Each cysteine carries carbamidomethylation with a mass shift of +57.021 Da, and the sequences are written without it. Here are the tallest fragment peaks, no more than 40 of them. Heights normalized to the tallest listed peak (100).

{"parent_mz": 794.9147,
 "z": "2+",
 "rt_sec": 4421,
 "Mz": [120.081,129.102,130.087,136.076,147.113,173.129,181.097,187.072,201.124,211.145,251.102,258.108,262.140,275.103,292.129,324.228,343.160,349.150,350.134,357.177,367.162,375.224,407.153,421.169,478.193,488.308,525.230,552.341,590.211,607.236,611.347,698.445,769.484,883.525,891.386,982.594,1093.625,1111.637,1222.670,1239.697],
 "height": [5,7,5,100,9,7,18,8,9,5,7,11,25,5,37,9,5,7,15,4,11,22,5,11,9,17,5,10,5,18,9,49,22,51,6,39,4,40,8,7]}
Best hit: ADYQEVNAPLLLDK
Probability correct: 0.99
Calculated monoisotopic mass: 1587.8144 Da | Precursor mass error: +0.3 ppm | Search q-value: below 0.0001 | Protein: Threonine--tRNA ligase (thrS, A0ABX6EMX5) | Protein positions: 287-300 | Order not shown by the fragments: A1-D2, P9-L10
Ion assignments: y1-H2O+ 129.10 | y1-NH3+ 130.09 | Imm-Y 136.08 | y1+ 147.11 | b2+ 187.07 | internal PL 211.15 | internal QE 258.11 | y2+ 262.14 | internal YQ 292.13 | internal PLL 324.23 | internal EVN 343.16 | b3+ 350.13 | internal QEV 357.18 | y3+ 375.22 | internal DYQ 407.15 | internal YQE 421.17 | b4+ 478.19 | y4+ 488.31 | internal PLLLD 552.34 | b5-NH3+ 590.21 | b5+ 607.24 | y11-H2O++ 611.35 | y6+ 698.45 | y7+ 769.48 | y8+ 883.53 | b8+ 891.39 | y9+ 982.59 | y10-H2O+ 1093.63 | y10+ 1111.64 | y11-NH3+ 1222.67 | y11+ 1239.70

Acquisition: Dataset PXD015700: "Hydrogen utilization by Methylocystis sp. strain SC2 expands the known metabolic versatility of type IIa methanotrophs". The sample analysed here came from Methylocystis hydrogenophila. Conditions of this sample: strain: SC2; material: cells. Cleavage enzyme: trypsin. Analysis was carried out on Q Exactive.